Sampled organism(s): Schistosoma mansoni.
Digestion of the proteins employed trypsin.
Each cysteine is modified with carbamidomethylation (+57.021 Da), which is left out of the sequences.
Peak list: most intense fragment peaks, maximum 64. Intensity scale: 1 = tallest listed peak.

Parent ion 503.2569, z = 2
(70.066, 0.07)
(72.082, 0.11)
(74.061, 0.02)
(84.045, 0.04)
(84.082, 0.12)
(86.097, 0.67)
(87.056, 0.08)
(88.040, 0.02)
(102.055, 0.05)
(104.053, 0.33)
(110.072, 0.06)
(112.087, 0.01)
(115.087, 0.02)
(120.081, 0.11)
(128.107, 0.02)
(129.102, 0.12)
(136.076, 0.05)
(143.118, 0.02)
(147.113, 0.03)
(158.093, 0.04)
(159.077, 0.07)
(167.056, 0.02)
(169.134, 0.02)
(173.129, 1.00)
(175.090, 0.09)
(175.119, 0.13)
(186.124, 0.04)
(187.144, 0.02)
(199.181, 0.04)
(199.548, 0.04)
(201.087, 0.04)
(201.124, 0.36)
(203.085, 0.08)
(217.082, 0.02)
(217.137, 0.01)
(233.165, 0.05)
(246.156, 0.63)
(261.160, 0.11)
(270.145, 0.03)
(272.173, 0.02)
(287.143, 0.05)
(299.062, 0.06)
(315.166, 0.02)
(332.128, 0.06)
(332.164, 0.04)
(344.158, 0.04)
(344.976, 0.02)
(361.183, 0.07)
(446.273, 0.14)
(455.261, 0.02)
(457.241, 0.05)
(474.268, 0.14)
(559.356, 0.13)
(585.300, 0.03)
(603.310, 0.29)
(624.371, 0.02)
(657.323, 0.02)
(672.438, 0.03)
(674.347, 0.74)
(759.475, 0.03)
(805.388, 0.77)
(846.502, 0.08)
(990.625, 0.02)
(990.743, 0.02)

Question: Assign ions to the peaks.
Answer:
84.05: imm(E-H2O)
86.10: imm(L/I)
88.04: imm(D)
102.06: imm(E)
104.05: imm(M)
112.09: imm(R-NH3)
158.09: y1-NH3
173.13: a2
175.09: internal-MA-CO
175.12: y1
201.09: internal-AE
201.12: b2
203.09: internal-MA
246.16: y2
332.13: internal-MAE
332.16: b3
344.16: y3-NH3
361.18: y3
457.24: y4-NH3
474.27: y4
585.30: y5-H2O
603.31: y5
657.32: y6-NH3
674.35: y6
805.39: y7

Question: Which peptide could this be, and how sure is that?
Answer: SLMAEIDAR
Posterior probability: 99%